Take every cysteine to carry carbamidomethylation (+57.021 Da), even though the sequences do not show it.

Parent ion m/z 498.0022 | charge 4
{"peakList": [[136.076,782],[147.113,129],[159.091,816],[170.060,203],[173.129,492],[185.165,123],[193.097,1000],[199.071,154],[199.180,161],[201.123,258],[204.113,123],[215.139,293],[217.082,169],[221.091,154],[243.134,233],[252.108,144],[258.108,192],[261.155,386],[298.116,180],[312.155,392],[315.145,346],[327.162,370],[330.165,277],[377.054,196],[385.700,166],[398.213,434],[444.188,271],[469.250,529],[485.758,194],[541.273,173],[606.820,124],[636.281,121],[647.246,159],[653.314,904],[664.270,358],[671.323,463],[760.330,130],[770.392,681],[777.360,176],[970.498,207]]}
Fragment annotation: y1 +K 147.113, y2 +N 261.155, y3 +H 398.213, y4 +A 469.250, y5 +W[Oxidation] 671.323, y6 +V 770.392, y6^2 385.700, y8 +SI 970.498, y8^2 485.758, y10^2 +IE 606.820, b2 +GY 221.091, b5 +WQE 664.270, b6 +L 777.360, y9-18^2 541.273, b5-17 647.246, b6-17 760.330, a2 193.097, int(SI-28) 173.129, int(ES-18) 199.071, int(SI) 201.123, int(EL-28) 215.139, int(ES) 217.082, int(EL) 243.134, int(HN) 252.108, int(QE) 258.108, int(IES-18) 312.155, int(WQ) 315.145, int(IES) 330.165, int(WQE) 444.188, imm Y 136.076, imm W 159.091
Interpretation: GYWQELIESIVW[Oxidation]AHNK
Conf.: 0.90
PTMs: oxidation on W12 | Molecular formula: C93H133N23O26 | Monoisotopic mass: 1987.9792 Da | Matched intensity: 81% | Measured neutral mass: 1987.980 Da | Residues whose order the peaks leave open: G1-Y2, W3-E5, I7-E8, S9-I10

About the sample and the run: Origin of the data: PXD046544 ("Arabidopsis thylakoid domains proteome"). Origin (species): Arabidopsis thaliana. The sample: strain: Col-0; genotype: wild type; material: thylakoid stroma lamellae fraction. Digestion was done with trypsin. Instrument = Q Exactive; fragmentation = HCD.